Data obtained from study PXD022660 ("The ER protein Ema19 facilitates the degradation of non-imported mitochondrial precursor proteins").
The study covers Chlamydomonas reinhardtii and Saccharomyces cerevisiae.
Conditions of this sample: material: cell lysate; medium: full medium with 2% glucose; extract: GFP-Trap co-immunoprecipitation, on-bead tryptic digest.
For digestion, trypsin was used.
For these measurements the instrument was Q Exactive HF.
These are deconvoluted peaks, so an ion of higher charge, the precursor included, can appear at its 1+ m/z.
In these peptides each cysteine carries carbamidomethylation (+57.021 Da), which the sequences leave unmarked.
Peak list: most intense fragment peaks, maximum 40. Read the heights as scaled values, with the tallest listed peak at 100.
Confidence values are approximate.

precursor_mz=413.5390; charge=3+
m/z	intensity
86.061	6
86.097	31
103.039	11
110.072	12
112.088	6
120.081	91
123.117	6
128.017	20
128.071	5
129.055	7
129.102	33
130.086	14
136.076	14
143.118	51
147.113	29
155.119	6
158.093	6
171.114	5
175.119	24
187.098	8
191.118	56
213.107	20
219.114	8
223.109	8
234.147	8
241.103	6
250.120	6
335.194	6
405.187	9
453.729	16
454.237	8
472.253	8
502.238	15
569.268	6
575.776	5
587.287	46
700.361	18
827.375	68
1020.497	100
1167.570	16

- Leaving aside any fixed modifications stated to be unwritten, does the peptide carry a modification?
  Negative.

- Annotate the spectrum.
  1020.497 is y_9; 120.081 is imm F; 191.118 is a_2; 587.287 is y_6; 175.119 is y_1; 1167.570 is y_10; 453.729 is y_8++; 502.238 is y_9-NH3++; 136.076 is imm Y; 219.114 is b_2; 158.093 is y_1-NH3; 569.268 is y_6-H2O; 112.088 is imm R-NH3; 575.776 is y_10-NH3++

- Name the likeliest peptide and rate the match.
  AFNYRPSNGGR
Assignment confidence: 99%